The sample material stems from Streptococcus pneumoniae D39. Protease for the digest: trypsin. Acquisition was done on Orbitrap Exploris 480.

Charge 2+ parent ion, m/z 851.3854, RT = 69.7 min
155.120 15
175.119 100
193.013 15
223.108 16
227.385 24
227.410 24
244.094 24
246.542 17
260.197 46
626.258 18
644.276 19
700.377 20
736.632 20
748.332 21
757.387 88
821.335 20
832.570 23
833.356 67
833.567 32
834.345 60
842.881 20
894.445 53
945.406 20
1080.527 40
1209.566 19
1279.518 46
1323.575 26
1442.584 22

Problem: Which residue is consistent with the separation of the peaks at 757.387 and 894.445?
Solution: Gap: 137.058 | Match: histidine (H) | Residue mass: 137.059

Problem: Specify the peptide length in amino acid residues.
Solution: Number of residues: 13.

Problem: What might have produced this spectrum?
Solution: YSQNEWHGNYYLK (confidence 99%)

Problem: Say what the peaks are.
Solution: 223.108 [a2]; 244.094 [internal NE]; 260.197 [y2]; 757.387 [y6]; 842.881 [precursor-NH3^2]; 894.445 [y7]; 1080.527 [y8]; 1209.566 [y9]; 1279.518 [b10]; 1442.584 [b11]

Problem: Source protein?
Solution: 1,4-beta-N-acetylmuramidase, putative (lytC, A0A0H2ZNC0), residues 99 to 111.

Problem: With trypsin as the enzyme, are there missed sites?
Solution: Missed cleavages: none.